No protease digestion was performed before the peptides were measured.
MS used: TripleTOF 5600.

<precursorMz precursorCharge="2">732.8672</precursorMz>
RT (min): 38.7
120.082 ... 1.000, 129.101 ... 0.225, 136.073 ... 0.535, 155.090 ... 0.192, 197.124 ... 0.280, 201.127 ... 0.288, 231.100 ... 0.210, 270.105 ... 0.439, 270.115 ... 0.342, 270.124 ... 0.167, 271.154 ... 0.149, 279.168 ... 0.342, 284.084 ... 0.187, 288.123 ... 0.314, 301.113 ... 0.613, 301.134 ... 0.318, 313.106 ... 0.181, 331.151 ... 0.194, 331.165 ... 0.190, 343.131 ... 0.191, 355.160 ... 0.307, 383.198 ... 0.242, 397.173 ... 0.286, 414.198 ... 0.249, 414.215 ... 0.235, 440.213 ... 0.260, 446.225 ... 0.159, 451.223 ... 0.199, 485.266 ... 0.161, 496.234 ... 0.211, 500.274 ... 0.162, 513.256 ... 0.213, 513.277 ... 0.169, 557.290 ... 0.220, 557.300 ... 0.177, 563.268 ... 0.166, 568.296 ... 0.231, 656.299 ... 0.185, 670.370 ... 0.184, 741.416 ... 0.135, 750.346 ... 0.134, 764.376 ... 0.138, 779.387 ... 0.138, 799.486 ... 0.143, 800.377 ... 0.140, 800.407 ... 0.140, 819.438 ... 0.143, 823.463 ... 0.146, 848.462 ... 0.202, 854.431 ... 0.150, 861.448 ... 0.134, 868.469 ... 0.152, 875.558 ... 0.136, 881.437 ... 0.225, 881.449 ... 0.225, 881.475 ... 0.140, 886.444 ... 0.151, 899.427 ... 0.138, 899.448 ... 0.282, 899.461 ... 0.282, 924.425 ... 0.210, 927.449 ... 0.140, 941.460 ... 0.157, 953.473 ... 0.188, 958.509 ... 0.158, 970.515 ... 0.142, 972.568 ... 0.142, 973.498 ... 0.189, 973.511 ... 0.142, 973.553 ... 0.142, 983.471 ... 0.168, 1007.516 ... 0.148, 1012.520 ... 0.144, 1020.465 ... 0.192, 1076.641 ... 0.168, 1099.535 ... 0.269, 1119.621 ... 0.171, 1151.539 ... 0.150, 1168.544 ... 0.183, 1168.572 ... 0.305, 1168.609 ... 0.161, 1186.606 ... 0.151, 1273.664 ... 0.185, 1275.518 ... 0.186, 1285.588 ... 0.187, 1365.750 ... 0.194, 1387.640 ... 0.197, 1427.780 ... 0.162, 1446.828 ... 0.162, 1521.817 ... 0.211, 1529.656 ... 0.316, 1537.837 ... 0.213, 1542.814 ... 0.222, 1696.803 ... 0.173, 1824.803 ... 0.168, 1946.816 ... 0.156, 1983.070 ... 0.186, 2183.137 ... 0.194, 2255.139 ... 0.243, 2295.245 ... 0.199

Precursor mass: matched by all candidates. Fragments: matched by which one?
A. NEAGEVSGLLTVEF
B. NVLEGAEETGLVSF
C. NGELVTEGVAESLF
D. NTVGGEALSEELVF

Candidate C. Matches (b and y ions) = 1 for A, 2 for B, 9 for C and 0 for D.

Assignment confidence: secure, 99%
Assigned peaks:
120.082: F immonium
270.105: int TEG-H2O
279.168: y_2
284.084: b_3-NH3
288.123: int TEG
301.113: b_3
397.173: b_4-NH3
414.198: b_4
485.266: a_5
496.234: b_5-NH3
513.277: b_5
800.377: b_8
881.437: b_9-H2O
899.448: b_9
953.473: b_10-NH3
970.515: b_10
1099.535: b_11
1168.544: b_12-H2O
1186.606: b_12